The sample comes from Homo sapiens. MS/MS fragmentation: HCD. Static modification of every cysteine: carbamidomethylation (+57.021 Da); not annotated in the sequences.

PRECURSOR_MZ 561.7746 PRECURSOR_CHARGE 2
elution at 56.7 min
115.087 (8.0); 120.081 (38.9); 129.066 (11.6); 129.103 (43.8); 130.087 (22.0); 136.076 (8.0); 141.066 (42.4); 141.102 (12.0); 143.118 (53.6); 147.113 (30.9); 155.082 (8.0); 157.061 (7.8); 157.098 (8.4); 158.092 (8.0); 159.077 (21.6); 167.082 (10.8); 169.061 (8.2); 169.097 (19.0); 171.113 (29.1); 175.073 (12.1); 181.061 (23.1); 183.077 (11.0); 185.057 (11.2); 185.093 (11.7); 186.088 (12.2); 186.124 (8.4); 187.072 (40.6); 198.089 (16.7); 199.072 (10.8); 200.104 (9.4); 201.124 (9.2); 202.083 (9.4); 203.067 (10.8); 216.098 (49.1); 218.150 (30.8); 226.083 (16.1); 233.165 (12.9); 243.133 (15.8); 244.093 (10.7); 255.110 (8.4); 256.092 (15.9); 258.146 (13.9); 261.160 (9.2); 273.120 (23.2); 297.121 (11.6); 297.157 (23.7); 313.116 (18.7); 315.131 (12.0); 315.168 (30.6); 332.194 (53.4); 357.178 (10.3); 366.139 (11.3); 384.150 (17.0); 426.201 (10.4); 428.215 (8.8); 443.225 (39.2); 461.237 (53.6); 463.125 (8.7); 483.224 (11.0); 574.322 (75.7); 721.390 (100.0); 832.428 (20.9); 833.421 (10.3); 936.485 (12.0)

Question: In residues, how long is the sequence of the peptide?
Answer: Its length is 10 residues.

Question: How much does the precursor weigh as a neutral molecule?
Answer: That works out to 1121.535 Da: (m/z − 1.00728) × 2.

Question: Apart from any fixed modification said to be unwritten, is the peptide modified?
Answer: No reportable modification.

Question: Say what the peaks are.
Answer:
- y1, 147.113
- y2, 218.150
- y3, 332.194
- y4, 461.237
- y5, 574.322
- y6, 721.390
- y8, 936.485
- b2, 187.072
- y1-H2O, 129.103
- y1-NH3, 130.087
- y2-NH3, 201.124
- y3-NH3, 315.168
- y4-H2O, 443.225
- y7-NH3, 832.428
- b2-H2O, 169.061
- b3-H2O, 256.092
- b4-H2O, 384.150
- a2, 159.077
- int NA-CO, 158.092
- int DS-CO, 175.073
- int DS-H2O, 185.057
- int NA, 186.088
- int SQ-H2O, 198.089
- int DS, 203.067
- int SQ, 216.098
- int EN-H2O, 226.083
- int FL-CO, 233.165
- int LE, 243.133
- int EN, 244.093
- int FL, 261.160
- int ENA-H2O, 297.121
- int ENA, 315.131
- int LEN, 357.178
- int LENA, 428.215
- imm F, 120.081

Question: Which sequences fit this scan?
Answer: ADSQFLENAK (firm)

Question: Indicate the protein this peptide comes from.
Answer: Band 4.1-like protein 2 (EPB41L2, O43491), residues 390 to 399.

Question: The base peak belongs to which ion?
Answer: m/z 721.390: y6, the last 6 residues (FLENAK), charge 1+.

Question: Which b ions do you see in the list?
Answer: b2.